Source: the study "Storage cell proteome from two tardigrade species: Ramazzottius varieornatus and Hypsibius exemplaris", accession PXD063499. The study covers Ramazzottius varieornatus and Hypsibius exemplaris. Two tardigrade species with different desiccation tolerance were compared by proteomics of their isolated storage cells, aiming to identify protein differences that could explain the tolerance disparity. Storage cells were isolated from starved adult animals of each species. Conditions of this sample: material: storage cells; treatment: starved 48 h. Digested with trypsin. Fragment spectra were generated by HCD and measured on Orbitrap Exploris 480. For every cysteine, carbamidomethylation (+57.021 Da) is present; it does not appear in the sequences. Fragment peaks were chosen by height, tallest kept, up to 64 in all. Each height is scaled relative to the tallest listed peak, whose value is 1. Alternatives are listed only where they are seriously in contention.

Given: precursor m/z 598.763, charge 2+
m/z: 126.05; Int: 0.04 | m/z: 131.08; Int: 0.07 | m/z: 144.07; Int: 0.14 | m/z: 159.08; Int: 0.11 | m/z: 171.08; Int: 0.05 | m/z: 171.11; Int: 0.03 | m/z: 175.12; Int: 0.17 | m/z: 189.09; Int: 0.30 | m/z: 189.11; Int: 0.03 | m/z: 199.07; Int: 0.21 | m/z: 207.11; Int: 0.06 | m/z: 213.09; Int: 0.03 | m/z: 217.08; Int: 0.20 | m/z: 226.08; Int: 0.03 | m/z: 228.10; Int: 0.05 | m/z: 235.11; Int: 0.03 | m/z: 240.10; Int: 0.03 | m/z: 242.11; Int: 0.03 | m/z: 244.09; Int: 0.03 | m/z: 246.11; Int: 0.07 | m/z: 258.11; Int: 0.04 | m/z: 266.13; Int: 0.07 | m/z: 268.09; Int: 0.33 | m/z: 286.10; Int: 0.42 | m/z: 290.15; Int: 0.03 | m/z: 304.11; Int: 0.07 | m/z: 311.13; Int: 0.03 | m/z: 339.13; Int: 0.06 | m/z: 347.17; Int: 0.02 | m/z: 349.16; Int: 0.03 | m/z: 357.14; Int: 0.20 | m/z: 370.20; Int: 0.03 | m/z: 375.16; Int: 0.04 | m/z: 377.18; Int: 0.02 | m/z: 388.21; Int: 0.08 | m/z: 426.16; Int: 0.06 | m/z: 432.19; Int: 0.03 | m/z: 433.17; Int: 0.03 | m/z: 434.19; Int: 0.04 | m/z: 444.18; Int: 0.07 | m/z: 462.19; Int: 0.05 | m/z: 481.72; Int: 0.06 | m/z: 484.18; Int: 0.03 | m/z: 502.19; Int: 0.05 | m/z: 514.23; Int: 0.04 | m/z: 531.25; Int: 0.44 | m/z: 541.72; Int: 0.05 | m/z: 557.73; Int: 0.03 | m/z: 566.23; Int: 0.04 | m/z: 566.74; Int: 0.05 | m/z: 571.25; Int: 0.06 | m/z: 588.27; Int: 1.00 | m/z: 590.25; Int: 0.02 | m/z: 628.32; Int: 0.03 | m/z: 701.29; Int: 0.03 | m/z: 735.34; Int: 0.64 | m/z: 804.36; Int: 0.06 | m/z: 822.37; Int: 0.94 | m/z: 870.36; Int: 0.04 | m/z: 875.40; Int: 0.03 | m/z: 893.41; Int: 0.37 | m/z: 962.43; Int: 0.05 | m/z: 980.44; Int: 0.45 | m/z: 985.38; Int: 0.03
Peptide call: DTSASFGPGSDR
Match confidence: 99%
Modified residues: none
Formula: C48H73N15O21
Theoretical neutral mass: 1195.5105 Da
Matched intensity: 80%
Cleavages seen: 9 of 11
Protein: Uncharacterized protein (RvY_16731, A0A1D1W5U3)
Protein's organism: Ramazzottius varieornatus
Stretches of unproven order: D1-T2, G9-S10
Assignments: 131.08: internal SA-CO, 159.08: internal SA, 175.12: y1, 189.09: a2, 199.07: b2-H2O, 207.11: internal SF-CO, 217.08: b2, 228.10: internal SAS-H2O, 235.11: internal SF, 242.11: internal PGS, 246.11: internal SAS, 286.10: b3-H2O, 290.15: y2, 304.11: b3, 357.14: b4-H2O, 375.16: b4, 434.19: y4, 444.18: b5-H2O, 462.19: b5, 481.72: y10-H2O^2, 514.23: y5-NH3, 531.25: y5, 571.25: y6-NH3, 588.27: y6, 590.25: precursor-NH3^2, 735.34: y7, 804.36: y8-H2O, 822.37: y8, 875.40: y9-H2O, 893.41: y9, 962.43: y10-H2O, 980.44: y10